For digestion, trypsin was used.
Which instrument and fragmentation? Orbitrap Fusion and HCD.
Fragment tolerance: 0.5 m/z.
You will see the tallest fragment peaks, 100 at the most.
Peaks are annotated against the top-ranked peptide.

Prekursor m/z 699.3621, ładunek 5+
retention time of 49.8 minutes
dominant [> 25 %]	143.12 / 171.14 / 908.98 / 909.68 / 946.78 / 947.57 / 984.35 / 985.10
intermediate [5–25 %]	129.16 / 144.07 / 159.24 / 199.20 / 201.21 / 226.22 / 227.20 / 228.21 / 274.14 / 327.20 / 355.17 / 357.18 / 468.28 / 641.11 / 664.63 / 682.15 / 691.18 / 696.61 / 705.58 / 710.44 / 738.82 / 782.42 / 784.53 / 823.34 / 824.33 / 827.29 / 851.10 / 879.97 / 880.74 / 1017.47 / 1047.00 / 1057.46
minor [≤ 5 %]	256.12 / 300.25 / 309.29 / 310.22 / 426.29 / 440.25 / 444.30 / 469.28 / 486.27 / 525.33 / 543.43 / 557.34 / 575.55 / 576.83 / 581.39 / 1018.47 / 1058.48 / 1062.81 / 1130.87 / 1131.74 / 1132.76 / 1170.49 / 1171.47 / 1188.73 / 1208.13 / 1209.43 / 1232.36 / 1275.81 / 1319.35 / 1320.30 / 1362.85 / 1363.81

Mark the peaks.
* 310.22 = y2 +YK
* 782.42 = y6
* 641.11 = y10^2
* 705.58 = y11^2 +E
* 1062.81 = y17^2
* 1188.73 = y19^2 +DH
* 851.10 = y21^3 +SS
* 879.97 = y22^3 +S
* 1362.85 = y23^2 +S
* 908.98 = y23^3
* 946.78 = y24^3 +I
* 984.35 = y25^3 +L
* 1017.47 = y26^3 +V
* 171.14 = b2 +AV
* 300.25 = b3 +E
* 357.18 = b4 +G
* 444.30 = b5 +S
* 543.43 = b6 +V
* 738.82 = b21^3
* 129.16 = y1-H2O
* 426.29 = b5-H2O
* 525.33 = b6-H2O
* 143.12 = a2
* 159.24 = W immonium

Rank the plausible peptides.
AVEGSVLISSSSDHSLTVWKELEQKPTHHYK
Match probability: 99%
Close rivals: nothing close